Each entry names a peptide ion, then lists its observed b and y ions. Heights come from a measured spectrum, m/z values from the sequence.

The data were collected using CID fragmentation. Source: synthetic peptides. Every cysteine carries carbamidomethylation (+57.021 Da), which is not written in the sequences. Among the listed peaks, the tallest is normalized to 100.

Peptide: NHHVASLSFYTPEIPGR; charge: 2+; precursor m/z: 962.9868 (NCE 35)
329.193|38.7 = y_3+
389.168|12.1 = b_3+
442.277|23.1 = y_4+
488.236|19.9 = b_4+
497.249|5.0 = b_9++
540.280|1.1 = y_9++
559.274|8.6 = b_5+
571.320|12.4 = y_5+
629.304|6.3 = b_11++
640.338|1.7 = y_11++
646.306|12.7 = b_6+
668.373|65.8 = y_6+
719.372|20.6 = y_13++
742.352|17.2 = b_13++
759.390|10.8 = b_7+
768.906|8.3 = y_14++
769.420|34.2 = y_7+
837.436|100.0 = y_15++
846.422|7.7 = b_8+
847.420|10.3 = b_15++
932.484|69.5 = y_8+
993.490|10.9 = b_9+
1079.552|28.2 = y_9+
1156.553|21.2 = b_10+
1166.584|58.2 = y_10+
1257.601|27.5 = b_11+
1279.668|17.0 = y_11+
1354.654|1.2 = b_12+
1366.700|41.6 = y_12+
1437.737|67.6 = y_13+
1483.696|14.0 = b_13+
1536.806|23.2 = y_14+
1596.781|36.1 = b_14+
1673.865|43.8 = y_15+
1750.855|2.5 = b_16+

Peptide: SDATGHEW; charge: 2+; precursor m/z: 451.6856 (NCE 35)
203.066|52.8 = b_2+
205.097|7.5 = y_1+
274.103|25.1 = b_3+
285.119|0.3 = b_6++
315.138|0.6 = y_5++
334.140|3.3 = y_2+
349.641|0.7 = b_7++
350.656|17.9 = y_6++
375.151|23.0 = b_4+
408.170|2.1 = y_7++
432.173|1.0 = b_5+
471.199|2.8 = y_3+
528.220|72.5 = y_4+
569.231|4.1 = b_6+
629.268|60.0 = y_5+
698.274|11.2 = b_7+
700.305|100.0 = y_6+
815.332|2.7 = y_7+

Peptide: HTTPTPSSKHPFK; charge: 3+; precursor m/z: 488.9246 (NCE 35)
147.113|6.3 = y_1+
196.121|1.7 = y_3++
219.111|1.0 = b_4++
239.114|20.0 = b_2+
264.650|14.6 = y_4++
269.635|5.1 = b_5++
294.181|5.1 = y_2+
318.161|2.3 = b_6++
328.698|7.5 = y_5++
340.162|13.2 = b_3+
361.677|4.2 = b_7++
372.214|6.6 = y_6++
391.234|42.6 = y_3+
405.193|11.1 = b_8++
415.730|3.9 = y_7++
437.214|9.5 = b_4+
464.256|100.0 = y_8++
469.241|22.0 = b_9++
514.780|3.0 = y_9++
528.293|54.5 = y_4+
537.770|18.9 = b_10++
538.262|45.7 = b_5+
563.306|14.2 = y_10++
586.296|8.2 = b_11++
613.830|53.1 = y_11++
635.315|2.3 = b_6+
656.388|9.9 = y_5+
659.831|62.5 = b_12++
664.354|45.7 = y_12++
722.347|4.2 = b_7+
743.420|13.9 = y_6+
809.379|15.9 = b_8+
830.452|8.6 = y_7+
927.505|12.7 = y_8+
937.474|5.7 = b_9+
1028.552|0.7 = y_9+
1074.533|0.3 = b_10+
1125.605|1.1 = y_10+

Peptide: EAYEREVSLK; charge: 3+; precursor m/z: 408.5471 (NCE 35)
147.113|1.9 = y_1+
174.118|0.4 = y_3++
201.087|0.7 = b_2+
223.652|2.9 = y_4++
260.197|2.0 = y_2+
288.174|1.5 = y_5++
325.151|0.8 = b_5++
347.229|43.6 = y_3+
364.150|0.5 = b_3+
366.224|100.0 = y_6++
389.672|0.4 = b_6++
430.745|48.8 = y_7++
446.297|12.8 = y_4+
482.722|0.3 = b_8++
493.193|0.2 = b_4+
512.277|17.0 = y_8++
539.264|0.7 = b_9++
547.796|0.3 = y_9++
575.340|3.4 = y_5+
731.441|0.1 = y_6+
860.484|0.1 = y_7+

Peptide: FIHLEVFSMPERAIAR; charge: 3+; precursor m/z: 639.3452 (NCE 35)
199.613|0.1 = b_3++
246.156|0.1 = y_2+
256.155|0.1 = b_4++
261.160|1.1 = b_2+
293.693|0.6 = y_5++
358.214|0.4 = y_6++
359.240|0.2 = y_3+
370.211|0.3 = b_6++
398.219|11.6 = b_3+
406.741|2.6 = y_7++
430.277|0.7 = y_4+
472.261|2.3 = y_8++
487.261|0.7 = b_8++
511.303|4.0 = b_4+
515.777|4.7 = y_9++
552.781|100.0 = b_9++
586.378|0.9 = y_5+
589.311|9.1 = y_10++
601.307|0.7 = b_10++
638.845|0.1 = y_11++
703.366|37.1 = y_12++
715.421|3.0 = y_6+
739.414|2.7 = b_6+
759.909|53.3 = y_13++
779.398|0.8 = b_13++
812.474|0.6 = y_7+
828.438|42.9 = y_14++
835.940|0.6 = b_14++
871.458|2.1 = b_15++
884.980|1.5 = y_15++
886.482|2.0 = b_7+
943.514|0.2 = y_8+
973.514|0.9 = b_8+
1030.546|0.4 = y_9+
1104.555|0.7 = b_9+
1177.615|0.1 = y_10+
1201.607|0.1 = b_10+
1670.872|0.1 = b_14+

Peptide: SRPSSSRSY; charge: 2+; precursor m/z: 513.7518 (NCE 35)
182.081|6.0 = y_1+
244.140|27.6 = b_2+
269.113|4.1 = y_2+
341.193|0.4 = b_3+
343.659|0.5 = y_6++
379.699|28.0 = b_7++
392.185|24.8 = y_7++
423.215|11.7 = b_8++
425.214|0.7 = y_3+
428.225|2.4 = b_4+
470.236|5.0 = y_8++
515.257|0.2 = b_5+
599.278|6.0 = y_5+
602.289|5.6 = b_6+
686.310|5.0 = y_6+
758.390|0.1 = b_7+
783.363|100.0 = y_7+
845.422|0.4 = b_8+

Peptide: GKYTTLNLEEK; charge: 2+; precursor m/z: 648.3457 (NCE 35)
186.124|6.7 = b_2+
276.145|11.6 = b_5++
276.155|11.6 = y_2+
349.187|18.6 = b_3+
373.208|0.2 = y_6++
405.198|6.0 = y_3+
446.250|0.2 = b_8++
450.235|13.1 = b_4+
518.282|8.2 = y_4+
551.282|6.8 = b_5+
555.787|1.7 = y_9++
575.293|0.3 = b_10++
619.835|3.9 = y_10++
632.325|27.6 = y_5+
664.366|8.4 = b_6+
745.409|26.0 = y_6+
778.409|3.2 = b_7+
846.457|40.0 = y_7+
891.493|6.0 = b_8+
947.504|69.2 = y_8+
1020.536|20.5 = b_9+
1110.568|100.0 = y_9+
1149.579|10.1 = b_10+

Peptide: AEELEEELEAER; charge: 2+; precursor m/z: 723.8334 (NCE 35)
304.162|18.1 = y_2+
330.130|19.0 = b_3+
375.199|63.4 = y_3+
438.209|2.1 = y_7++
443.214|26.5 = b_4+
502.730|3.5 = y_8++
504.241|98.5 = y_4+
559.272|12.2 = y_9++
572.256|37.5 = b_5+
617.325|56.0 = y_5+
623.794|42.7 = y_10++
688.315|10.9 = y_11++
701.299|50.1 = b_6+
746.368|52.7 = y_6+
830.341|37.7 = b_7+
875.411|100.0 = y_7+
943.425|72.6 = b_8+
1004.453|98.8 = y_8+
1072.468|72.1 = b_9+
1117.537|40.1 = y_9+
1143.505|28.4 = b_10+
1246.580|19.6 = y_10+
1272.548|28.0 = b_11+

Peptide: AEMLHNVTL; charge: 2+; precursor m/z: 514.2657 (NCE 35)
201.087|2.9 = b_2+
233.150|17.4 = y_2+
291.639|0.1 = b_5++
332.127|1.3 = b_3+
332.218|1.3 = y_3+
348.660|0.5 = b_6++
348.706|0.5 = y_6++
398.195|2.8 = b_7++
414.226|2.5 = y_7++
445.212|0.8 = b_4+
446.261|1.3 = y_4+
448.718|100.0 = b_8++
478.747|0.6 = y_8++
582.270|2.0 = b_5+
583.320|2.3 = y_5+
696.313|4.2 = b_6+
696.404|4.2 = y_6+
795.382|34.2 = b_7+
827.444|5.3 = y_7+
896.429|24.8 = b_8+
956.487|0.1 = y_8+